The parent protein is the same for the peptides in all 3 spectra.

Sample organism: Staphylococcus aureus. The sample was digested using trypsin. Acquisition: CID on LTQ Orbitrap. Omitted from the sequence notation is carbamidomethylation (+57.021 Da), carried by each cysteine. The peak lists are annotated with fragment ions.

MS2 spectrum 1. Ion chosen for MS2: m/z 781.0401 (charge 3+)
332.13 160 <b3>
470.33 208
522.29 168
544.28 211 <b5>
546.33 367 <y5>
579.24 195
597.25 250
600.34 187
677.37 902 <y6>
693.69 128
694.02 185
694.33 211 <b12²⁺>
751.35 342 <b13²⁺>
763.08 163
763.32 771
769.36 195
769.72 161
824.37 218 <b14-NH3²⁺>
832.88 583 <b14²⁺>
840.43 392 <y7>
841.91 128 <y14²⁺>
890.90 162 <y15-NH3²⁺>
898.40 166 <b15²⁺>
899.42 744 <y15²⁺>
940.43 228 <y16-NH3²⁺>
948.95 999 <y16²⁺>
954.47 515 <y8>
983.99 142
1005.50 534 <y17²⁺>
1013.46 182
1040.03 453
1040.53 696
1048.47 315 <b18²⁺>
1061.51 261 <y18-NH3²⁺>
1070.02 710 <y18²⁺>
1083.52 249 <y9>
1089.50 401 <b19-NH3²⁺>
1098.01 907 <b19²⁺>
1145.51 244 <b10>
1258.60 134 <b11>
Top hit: AMEIVDNDKELENYMTQAVK
Confidence in the match: near certain

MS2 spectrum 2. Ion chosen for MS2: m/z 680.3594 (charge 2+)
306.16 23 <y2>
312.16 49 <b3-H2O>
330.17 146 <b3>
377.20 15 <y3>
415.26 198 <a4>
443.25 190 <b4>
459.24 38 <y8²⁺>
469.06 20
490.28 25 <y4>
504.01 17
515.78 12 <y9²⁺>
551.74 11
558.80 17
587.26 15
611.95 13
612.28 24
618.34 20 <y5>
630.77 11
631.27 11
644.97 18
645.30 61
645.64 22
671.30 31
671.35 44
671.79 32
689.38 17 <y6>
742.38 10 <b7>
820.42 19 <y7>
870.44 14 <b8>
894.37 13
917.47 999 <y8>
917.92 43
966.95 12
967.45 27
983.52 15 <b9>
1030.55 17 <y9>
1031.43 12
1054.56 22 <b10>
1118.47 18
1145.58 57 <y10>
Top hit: ITDIPMAQLAMR
Confidence in the match: near certain

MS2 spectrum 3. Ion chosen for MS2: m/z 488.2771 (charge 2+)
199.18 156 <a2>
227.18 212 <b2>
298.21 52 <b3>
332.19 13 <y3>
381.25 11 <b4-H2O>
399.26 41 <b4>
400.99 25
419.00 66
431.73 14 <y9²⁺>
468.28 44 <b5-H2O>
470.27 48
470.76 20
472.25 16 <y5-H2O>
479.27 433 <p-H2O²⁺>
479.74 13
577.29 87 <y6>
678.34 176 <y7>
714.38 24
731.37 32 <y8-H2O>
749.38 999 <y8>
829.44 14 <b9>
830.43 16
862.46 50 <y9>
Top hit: ILATSGTANK
Confidence in the match: near certain

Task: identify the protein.
Carbamoyl phosphate synthase large chain (carB, P63739).

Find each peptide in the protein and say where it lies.
AMEIVDNDKELENYMTQAVK (716-735), ITDIPMAQLAMR (847-858), ILATSGTANK (964-973).

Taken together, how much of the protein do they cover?
Coverage: 42 of 1057 residues, 4%.